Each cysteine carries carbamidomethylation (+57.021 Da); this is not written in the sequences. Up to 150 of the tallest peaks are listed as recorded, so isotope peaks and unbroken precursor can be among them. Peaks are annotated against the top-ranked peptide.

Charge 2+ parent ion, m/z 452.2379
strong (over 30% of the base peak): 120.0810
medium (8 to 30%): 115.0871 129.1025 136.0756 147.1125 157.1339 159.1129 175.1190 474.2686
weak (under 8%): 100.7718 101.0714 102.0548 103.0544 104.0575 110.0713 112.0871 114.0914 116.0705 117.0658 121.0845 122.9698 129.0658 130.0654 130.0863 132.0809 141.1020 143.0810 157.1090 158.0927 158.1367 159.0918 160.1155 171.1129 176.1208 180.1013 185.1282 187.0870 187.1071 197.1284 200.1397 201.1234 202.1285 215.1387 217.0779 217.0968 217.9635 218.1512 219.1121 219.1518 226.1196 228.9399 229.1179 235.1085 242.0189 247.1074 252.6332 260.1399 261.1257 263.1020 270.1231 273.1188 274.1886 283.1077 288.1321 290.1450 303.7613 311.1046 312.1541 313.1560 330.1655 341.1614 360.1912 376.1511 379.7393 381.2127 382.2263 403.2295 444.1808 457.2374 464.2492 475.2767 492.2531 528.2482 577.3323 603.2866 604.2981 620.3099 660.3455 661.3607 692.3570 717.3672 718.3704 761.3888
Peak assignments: 175.1190 [y1 +R]; 290.1450 [y2 +D]; 403.2295 [y3 +L]; 474.2686 [y4 +A]; 660.3455 [y5 +W]; 761.3888 [y6 +T]; 143.0810 [b2 +AA]; 157.1090 [y1-H2O]; 158.0927 [y1-NH3]; 273.1188 [y2-NH3]; 457.2374 [y4-NH3]; 226.1196 [b3-H2O]; 115.0871 [a2]; 112.0871 [imm. R-NH3]; 159.0918 [imm. W]; 176.1208 [y1 iso1]; 475.2767 [y4 iso1]
Leading candidate: AATWALDR [very strong, 99%]
Elemental formula: C40H62N12O12 | Intensity explained: 20% | Bond coverage: 6 of 7 | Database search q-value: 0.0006 | From protein: Delta-1-pyrroline-5-carboxylate synthase (P5CS, Q9VNW6) | Position in protein: 301-308 | Organism: Drosophila melanogaster | Observed mass: 902.461 Da

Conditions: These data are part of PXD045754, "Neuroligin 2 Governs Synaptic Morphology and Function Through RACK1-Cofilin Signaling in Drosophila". The sample was sourced from Drosophila melanogaster. Recorded for this sample: extract: affinity pull-down. Protease used: trypsin. Instrument: Q Exactive (fragmentation by HCD).